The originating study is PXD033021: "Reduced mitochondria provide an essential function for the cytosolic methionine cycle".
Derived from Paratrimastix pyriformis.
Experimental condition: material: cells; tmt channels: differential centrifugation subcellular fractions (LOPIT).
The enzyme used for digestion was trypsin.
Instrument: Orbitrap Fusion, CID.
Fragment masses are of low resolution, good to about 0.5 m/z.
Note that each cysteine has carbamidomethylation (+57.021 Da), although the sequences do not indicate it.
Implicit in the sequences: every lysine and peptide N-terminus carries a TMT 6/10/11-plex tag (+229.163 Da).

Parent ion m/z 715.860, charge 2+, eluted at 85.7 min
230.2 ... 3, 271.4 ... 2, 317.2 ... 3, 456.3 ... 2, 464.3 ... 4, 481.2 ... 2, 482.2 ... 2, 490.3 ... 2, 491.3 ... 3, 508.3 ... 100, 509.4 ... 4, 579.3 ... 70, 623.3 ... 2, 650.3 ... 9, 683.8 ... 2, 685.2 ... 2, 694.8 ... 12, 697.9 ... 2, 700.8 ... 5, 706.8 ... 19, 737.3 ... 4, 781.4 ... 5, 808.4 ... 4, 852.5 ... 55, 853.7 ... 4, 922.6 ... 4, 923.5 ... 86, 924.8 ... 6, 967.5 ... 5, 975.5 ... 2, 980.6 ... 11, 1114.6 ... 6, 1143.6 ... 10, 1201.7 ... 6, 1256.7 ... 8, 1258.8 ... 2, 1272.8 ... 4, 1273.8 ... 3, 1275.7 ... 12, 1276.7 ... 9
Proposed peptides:
- SFDASAN(+0.98)GYIR	0.99
PTMs: deamidation on N7
Monoisotopic mass: 1429.7040 Da
Bond coverage: 10 of 10
From protein: Narbonolide/10-deoxymethynolide synthase PikA1 (PAPYR_8948, A0ABQ8U9J5)
Residues: 9505-9515
Organism: Paratrimastix pyriformis
Neutral mass: 1429.705 Da
Assignments: 508.3 is y4+ | 781.4 is y7+ | 852.5 is y8+ | 967.5 is y9+ | 1114.6 is y10+ | 317.2 is b1+ | 464.3 is b2+ | 579.3 is b3+ | 650.3 is b4+ | 737.3 is b5+ | 808.4 is b6+ | 923.5 is b7+ | 980.6 is b8+ | 1143.6 is b9+ | 1256.7 is b10+ | 271.4 is y2-NH3+ | 490.3 is y4-H2O+ | 491.3 is y4-NH3+ | 706.8 is parent-H2O++ | 509.4 is y4+ iso1 | 853.7 is y8+ iso1